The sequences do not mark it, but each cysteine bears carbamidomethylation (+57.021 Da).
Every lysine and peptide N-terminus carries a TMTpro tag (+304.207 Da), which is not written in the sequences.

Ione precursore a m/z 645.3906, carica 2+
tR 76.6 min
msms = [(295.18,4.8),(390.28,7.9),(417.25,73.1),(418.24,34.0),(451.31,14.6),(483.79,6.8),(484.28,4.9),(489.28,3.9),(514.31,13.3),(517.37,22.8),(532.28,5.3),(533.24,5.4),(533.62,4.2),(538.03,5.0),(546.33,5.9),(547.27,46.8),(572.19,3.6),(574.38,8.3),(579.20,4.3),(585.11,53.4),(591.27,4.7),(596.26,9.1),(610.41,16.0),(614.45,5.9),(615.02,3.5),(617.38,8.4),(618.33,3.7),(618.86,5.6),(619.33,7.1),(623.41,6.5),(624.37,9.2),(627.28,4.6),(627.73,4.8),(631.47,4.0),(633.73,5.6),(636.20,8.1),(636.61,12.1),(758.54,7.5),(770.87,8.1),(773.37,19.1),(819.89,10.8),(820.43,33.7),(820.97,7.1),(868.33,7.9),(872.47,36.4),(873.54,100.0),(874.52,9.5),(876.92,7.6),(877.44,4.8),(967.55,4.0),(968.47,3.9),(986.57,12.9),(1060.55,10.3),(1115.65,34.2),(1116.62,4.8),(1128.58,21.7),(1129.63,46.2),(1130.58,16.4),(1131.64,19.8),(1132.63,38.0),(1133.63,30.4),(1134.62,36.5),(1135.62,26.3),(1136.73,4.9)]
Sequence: LVGALDIER
Match confidence: 0.99
Lower-ranked matches: -
Mods: only the fixed ones
Molecular formula: C51[13C]7H101N13[15N]2O17
Calculated monoisotopic mass: 1288.7675 Da
Intensity explained: 38%
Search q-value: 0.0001
Measured neutral mass: 1288.767 Da
Peak assignments:
390.28: a1
417.25: y3
489.28: a2
514.31: y4-H2O
517.37: b2
532.28: y4
546.33: a3
574.38: b3
617.38: a4
636.61: prec-H2O²⁺
758.54: b5
773.37: y7
872.47: y8
873.54: b6
874.52: b6 iso1
986.57: b7
1115.65: b8
1116.62: b8 iso1

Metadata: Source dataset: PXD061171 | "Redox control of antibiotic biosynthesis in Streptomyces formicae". Taxonomy: Streptomyces formicae. Proteins were subjected to digestion with trypsin. Instrument used: Orbitrap Eclipse. Fragmentation used: CID. Fragments were measured at unit resolution, so match them within 0.5 m/z.